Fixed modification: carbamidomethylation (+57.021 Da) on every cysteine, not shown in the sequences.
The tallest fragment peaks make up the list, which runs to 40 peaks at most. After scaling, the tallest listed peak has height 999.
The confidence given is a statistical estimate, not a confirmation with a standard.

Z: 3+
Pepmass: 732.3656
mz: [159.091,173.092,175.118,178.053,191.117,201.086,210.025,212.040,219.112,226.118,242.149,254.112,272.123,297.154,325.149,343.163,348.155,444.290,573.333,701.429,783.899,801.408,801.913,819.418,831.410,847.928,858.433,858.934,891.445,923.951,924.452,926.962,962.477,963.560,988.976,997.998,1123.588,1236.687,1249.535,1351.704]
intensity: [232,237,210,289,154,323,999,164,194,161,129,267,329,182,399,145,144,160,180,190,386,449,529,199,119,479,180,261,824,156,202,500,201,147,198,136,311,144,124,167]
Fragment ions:
- y16++, 891.445
- y17++, 926.962
- y15++, 847.928
- b4-H2O, 325.149
- y13++, 783.899
- b3, 272.123
- b2, 201.086
- y9, 1123.588
- b3-H2O, 254.112
- a2, 173.092
- y1, 175.118
- y18++, 962.477
- y14++, 819.418
- y6, 701.429
- y5, 573.333
- y11, 1351.704
- y4, 444.290
- y8, 963.560
- b4, 343.163
- y19++, 997.998
Leading candidate: EAAAASGASQDLCYVKELGVR, probability 99%
Modifications: only the fixed ones
Formula: C92H151N27O33S
Calculated monoisotopic mass: 2194.0688 Da
Share of listed intensity explained: 54%
Cleavages seen: 14 of 20
Source protein: Growth/differentiation factor 3 (Gdf3, Q07104)
Neutral mass: 2194.075 Da
Residues the ladder does not order: E1-A2, S9-Q10, D11-L12, Y14-V15, L18-V20

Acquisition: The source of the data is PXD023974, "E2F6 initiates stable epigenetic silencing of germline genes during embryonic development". Derived from Mus musculus. Recorded for this sample: strain: E14TG2a embryonic stem cells; material: nuclear extract; genotype: control (no tagged E2F6); treatment: anti-HA immunoprecipitation. Source instrument: Q Exactive Plus.